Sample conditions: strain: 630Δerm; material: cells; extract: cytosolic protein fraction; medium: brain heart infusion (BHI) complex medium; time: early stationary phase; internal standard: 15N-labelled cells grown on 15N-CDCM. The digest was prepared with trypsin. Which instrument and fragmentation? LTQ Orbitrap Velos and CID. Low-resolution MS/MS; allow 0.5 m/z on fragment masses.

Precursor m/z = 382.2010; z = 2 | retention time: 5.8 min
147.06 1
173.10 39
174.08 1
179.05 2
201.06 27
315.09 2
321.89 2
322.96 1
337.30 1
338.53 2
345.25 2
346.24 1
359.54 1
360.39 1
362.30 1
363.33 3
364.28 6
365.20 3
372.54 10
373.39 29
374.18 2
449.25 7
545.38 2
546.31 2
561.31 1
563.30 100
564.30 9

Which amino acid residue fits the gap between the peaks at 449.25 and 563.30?
Gap of 114.05 observed, consistent with residue mass 114.04 for asparagine (N).

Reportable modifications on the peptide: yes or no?
No, nothing to report.

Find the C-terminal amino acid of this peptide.
Lysine, written K.

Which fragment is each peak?
y4 = 449.25, y5 +N = 563.30, y6^2 +L = 338.53, b2 +SL = 201.06, y3-17 = 345.25, a2 = 173.10, prec-18^2 = 373.39, y5+i = 564.30

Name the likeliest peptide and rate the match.
SLNSNTK
Est. probability: 99%

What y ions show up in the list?
y4, y5 and y6.